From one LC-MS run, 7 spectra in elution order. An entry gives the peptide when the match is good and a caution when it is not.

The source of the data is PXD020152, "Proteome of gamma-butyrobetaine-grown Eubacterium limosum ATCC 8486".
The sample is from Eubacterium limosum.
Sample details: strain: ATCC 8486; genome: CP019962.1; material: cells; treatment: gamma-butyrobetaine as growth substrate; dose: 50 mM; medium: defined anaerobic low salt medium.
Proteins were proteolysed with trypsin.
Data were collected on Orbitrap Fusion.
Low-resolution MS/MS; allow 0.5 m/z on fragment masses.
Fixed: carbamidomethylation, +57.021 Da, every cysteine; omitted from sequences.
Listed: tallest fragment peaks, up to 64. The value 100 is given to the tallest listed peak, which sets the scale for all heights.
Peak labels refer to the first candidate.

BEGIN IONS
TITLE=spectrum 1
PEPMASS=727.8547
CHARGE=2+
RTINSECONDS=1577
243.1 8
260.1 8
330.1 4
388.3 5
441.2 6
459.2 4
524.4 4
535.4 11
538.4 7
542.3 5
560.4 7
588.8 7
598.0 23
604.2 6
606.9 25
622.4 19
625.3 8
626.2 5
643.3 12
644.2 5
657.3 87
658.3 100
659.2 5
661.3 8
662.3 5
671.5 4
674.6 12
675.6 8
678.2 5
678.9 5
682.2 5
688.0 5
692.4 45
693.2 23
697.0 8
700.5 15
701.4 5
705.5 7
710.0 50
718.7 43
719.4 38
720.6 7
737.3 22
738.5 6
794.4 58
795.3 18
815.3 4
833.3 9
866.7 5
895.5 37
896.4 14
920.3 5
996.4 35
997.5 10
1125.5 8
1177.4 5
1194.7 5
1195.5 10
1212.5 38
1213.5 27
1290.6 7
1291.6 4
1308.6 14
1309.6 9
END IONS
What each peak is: nothing assigned
Likeliest peptide: unknown

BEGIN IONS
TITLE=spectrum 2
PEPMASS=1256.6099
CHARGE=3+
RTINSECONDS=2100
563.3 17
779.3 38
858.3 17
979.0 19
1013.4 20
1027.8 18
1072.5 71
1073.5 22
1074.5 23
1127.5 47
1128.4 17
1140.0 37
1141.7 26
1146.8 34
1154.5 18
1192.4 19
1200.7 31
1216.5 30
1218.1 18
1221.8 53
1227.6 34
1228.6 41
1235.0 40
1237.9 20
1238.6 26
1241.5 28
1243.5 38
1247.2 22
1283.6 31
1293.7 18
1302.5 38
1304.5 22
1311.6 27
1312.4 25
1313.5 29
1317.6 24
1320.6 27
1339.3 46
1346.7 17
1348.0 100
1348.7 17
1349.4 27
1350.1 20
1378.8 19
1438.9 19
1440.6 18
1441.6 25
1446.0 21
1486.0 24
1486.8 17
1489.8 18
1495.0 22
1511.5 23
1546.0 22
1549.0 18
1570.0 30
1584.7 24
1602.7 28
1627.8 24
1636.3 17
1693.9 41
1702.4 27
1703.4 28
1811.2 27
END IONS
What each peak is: nothing assigned
Likeliest peptide: unidentified

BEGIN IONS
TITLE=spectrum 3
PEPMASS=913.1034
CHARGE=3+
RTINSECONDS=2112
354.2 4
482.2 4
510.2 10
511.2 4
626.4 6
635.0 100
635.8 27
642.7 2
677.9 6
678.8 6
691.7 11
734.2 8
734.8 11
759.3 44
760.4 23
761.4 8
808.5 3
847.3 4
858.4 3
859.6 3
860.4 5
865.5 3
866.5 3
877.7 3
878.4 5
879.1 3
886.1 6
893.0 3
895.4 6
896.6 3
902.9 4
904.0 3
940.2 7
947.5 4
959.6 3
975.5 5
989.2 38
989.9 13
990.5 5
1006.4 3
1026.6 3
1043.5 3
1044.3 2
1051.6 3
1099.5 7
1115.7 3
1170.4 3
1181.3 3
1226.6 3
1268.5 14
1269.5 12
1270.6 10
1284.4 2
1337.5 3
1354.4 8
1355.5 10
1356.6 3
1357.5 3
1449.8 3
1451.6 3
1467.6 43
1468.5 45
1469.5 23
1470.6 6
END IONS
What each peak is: nothing assigned
Likeliest peptide: unidentified

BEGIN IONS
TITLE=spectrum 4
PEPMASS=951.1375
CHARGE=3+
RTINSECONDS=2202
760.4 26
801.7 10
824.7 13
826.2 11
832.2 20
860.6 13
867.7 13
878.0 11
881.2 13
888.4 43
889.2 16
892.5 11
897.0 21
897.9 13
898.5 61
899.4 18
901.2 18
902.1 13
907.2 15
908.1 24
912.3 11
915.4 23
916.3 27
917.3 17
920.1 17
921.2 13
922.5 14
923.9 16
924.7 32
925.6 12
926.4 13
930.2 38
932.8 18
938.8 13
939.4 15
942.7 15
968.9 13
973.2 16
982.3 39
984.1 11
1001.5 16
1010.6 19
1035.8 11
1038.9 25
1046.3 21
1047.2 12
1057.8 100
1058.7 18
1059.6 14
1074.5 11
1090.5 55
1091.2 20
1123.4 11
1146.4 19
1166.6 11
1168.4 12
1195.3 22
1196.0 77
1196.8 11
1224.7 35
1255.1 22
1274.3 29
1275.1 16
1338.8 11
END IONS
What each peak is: nothing assigned
Likeliest peptide: no reliable match

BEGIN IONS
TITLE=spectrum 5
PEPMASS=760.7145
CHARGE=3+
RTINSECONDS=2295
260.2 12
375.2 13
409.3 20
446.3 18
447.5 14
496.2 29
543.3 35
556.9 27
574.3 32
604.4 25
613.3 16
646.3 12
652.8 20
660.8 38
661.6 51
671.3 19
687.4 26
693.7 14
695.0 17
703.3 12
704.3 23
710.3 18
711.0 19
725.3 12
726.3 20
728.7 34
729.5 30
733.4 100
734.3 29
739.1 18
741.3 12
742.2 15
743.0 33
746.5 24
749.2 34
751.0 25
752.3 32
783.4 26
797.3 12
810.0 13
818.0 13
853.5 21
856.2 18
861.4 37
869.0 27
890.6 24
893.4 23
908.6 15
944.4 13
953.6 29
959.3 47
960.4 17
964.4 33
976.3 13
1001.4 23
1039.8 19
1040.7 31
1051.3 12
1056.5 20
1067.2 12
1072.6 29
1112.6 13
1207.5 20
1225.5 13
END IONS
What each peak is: nothing assigned
Likeliest peptide: unknown

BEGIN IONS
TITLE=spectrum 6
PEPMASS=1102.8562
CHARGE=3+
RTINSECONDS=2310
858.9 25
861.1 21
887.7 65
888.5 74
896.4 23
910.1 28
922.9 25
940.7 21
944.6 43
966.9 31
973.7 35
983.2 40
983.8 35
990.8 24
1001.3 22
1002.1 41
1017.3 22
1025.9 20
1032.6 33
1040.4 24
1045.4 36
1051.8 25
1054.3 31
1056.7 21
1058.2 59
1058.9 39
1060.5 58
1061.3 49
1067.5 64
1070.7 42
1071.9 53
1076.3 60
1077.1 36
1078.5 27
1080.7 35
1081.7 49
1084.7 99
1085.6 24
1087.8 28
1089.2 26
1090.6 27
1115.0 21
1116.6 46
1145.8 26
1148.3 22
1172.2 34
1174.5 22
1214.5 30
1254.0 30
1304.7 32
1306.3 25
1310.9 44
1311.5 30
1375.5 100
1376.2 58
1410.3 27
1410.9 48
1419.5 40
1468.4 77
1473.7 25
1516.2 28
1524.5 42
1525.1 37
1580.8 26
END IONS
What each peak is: nothing assigned
Likeliest peptide: no reliable match

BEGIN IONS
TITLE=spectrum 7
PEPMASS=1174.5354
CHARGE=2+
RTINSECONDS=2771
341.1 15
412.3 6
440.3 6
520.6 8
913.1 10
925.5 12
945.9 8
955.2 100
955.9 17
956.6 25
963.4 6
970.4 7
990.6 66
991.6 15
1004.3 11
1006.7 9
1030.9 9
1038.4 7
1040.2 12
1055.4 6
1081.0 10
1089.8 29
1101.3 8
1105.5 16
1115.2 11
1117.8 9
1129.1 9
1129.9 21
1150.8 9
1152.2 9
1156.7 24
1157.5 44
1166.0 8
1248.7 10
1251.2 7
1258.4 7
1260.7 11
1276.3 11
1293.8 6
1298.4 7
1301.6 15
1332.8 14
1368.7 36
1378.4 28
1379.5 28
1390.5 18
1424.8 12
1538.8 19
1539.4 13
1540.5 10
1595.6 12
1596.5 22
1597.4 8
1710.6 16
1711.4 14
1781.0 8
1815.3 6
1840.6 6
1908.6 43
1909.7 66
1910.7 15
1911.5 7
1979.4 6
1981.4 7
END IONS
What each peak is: nothing assigned
Likeliest peptide: not identified